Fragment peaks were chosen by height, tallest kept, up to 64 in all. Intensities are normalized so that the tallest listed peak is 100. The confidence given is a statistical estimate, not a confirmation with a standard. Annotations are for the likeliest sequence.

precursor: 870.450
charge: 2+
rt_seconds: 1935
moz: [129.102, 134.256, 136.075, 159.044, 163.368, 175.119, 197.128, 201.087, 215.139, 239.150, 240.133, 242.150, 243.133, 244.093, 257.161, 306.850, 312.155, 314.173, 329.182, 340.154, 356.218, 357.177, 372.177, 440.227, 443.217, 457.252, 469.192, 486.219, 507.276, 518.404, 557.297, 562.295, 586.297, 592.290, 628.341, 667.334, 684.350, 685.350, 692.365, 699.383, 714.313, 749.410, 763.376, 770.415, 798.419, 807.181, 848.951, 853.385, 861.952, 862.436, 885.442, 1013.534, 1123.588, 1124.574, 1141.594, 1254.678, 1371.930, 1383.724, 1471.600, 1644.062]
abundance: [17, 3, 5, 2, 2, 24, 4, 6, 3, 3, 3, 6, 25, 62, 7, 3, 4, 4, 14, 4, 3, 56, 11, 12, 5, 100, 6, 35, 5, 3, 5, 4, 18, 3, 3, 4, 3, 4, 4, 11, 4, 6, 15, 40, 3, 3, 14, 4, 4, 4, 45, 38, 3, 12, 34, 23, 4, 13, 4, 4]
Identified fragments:
457.252: y4
244.093: b2
357.177: b3
885.442: y8
770.415: y7
1013.534: y9
486.219: b4
1141.594: y10
243.133: EL internal
175.119: y1
1254.678: y11
586.297: y5
329.182: a3
1383.724: y12
440.227: y4-NH3
1124.574: y10-NH3
699.383: y6
372.177: ELE internal
257.161: QK internal
242.150: IQ internal
507.276: y9^2+
692.365: y12^2+
314.173: ALE internal
562.295: y10-H2O^2+
215.139: EL-CO internal
1123.588: y10-H2O
356.218: LEI internal
Putative peptide: (carb)-AELEIQKDALEPGQR
Reliability: 0.99
Modifications: carbamylation on the N-terminus
Elemental formula: C73H122N22O27
Bonds covered: 11 of 14
Source protein: Adenine phosphoribosyltransferase (APRT, P07741)
Protein's organism: Homo sapiens
Precursor neutral mass: 1738.885 Da
Stretches of unproven order: A1-E2, P12-Q14

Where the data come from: Sample species: Homo sapiens. Recorded for this sample: material: lung tissue; clinical group: adjacent non-tumor lung; method: label-free LC-MS/MS, Q Exactive, basic reversed-phase fractionation; fraction: bRPLC fraction 03. Digestion enzyme: trypsin. The method of fragmentation was HCD.